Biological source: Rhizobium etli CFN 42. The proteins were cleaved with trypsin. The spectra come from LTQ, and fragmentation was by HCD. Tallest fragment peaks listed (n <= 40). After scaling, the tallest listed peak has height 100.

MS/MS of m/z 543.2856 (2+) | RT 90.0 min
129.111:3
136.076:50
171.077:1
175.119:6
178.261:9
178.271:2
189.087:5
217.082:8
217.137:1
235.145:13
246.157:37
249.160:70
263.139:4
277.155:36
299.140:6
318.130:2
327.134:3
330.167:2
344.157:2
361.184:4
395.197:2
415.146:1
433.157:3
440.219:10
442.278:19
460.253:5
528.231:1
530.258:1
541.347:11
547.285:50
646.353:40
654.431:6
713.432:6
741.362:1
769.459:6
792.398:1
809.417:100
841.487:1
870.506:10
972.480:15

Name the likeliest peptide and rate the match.
LYYVSVDAR
Reliability: 99%
Not ruled out: none

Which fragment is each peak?
imm Y	136.08
y1	175.12
int YV-CO	235.15
y2	246.16
a2	249.16
int YV	263.14
b2	277.16
int YY-CO	299.14
int YY	327.13
y3-NH3	344.16
y3	361.18
b3	440.22
y4	460.25
y5-NH3	530.26
y5	547.29
y6	646.35
y7-NH3	792.40
y7	809.42
y8	972.48

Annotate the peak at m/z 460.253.
The signal at m/z 460.253 is annotated y4: the last 4 residues (VDAR), charge 1+.